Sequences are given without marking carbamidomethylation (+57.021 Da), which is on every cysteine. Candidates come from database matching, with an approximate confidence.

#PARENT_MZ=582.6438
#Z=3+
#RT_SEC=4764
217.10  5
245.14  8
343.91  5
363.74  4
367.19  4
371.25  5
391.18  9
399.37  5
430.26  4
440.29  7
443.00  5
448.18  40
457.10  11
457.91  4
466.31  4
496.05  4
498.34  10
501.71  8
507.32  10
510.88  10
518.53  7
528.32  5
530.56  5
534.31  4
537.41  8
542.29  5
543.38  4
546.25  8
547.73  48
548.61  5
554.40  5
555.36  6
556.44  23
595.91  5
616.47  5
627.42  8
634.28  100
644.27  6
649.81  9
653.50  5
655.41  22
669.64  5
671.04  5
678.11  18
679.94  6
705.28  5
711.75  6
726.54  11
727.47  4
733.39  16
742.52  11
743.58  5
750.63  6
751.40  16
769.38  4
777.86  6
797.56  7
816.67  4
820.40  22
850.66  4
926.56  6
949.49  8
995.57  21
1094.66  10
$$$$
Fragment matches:
391.18: y3
448.18: y4
634.28: y5
733.39: y6
367.19: y6²⁺
820.40: y7
949.49: y8
510.88: y9²⁺
546.25: y10²⁺
595.91: y11²⁺
751.40: y14²⁺
245.14: b2
556.44: b5
655.41: b6
726.54: b7
797.56: b8
399.37: b8²⁺
926.56: b9
507.32: b10²⁺
649.81: b12²⁺
430.26: y4-H2O
537.41: y10-H2O²⁺
742.52: y14-H2O²⁺
995.57: b10-H2O
498.34: b10-H2O²⁺
1094.66: b11-H2O
547.73: b11-H2O²⁺
217.10: a2
528.32: a5
627.42: a6
727.47: b7 isotope
Likeliest peptide: IMVLVVAAESVWGDEK
Probability: 99%
Modified residues: none | Theoretical neutral mass: 1744.9070 Da | Precursor mass error: +1.5 ppm | Matched intensity: 72% | Backbone bonds with an ion: 10 of 15 | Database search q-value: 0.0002 | Measured neutral mass: 1744.910 Da | Residues whose order the peaks leave open: I1-M2, V3-V5, D14-K16

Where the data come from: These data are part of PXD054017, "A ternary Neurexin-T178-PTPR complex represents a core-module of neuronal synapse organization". Species listed for the study: Mus musculus and Rattus norvegicus. Sample details: material: brain membrane fraction; treatment: affinity purification with anti-NRX1-3; method: Orbitrap Elite, CID top10. The digestion used trypsin. Peptides were fragmented with CID. Fragment tolerance: 0.5 m/z.